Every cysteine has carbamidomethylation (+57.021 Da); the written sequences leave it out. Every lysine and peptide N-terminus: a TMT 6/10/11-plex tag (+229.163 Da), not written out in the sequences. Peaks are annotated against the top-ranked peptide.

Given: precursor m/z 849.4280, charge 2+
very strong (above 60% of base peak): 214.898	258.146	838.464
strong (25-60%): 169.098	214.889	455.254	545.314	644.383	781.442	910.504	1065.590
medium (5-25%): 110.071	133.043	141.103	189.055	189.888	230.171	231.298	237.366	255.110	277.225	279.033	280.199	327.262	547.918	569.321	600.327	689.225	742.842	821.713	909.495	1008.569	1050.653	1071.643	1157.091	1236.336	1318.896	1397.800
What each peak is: [(258.146, "y3"), (545.314, "b3"), (644.383, "b4"), (781.442, "b5"), (838.464, "b6"), (909.495, "b7"), (1008.569, "b8"), (1065.590, "b9"), (141.103, "int(PA-28)"), (169.098, "int(PA)"), (110.071, "immonium H"), (133.043, "immonium C(cam)"), (230.171, "whole tag")]
Top candidate: SVEVHGAVGASGCPAA (confident)
Precursor mass error: +0.5 ppm; Matched intensity: 55%; Backbone bonds with an ion: 8 of 15; Protein: Laminin subunit alpha-5 (LAMA5, O15230); Location: 3680-3695; Organism: Homo sapiens

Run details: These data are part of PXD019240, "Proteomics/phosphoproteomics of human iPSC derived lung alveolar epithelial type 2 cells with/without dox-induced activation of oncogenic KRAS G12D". Sample origin: Homo sapiens. Recorded for this sample: strain: iPSC line with NKX2-1 GFP and SFTPC tdTomato reporters; material: iPSC-derived alveolar epithelial type 2 cells; genotype: doxycycline-inducible KRAS G12D in AAVS1; extract: whole proteome; tmt mix: doxycycline vs vehicle. The protein sample was treated with trypsin for digestion. For these measurements the instrument was Q Exactive HF-X. Note that fragments of known charge are reported as if singly charged.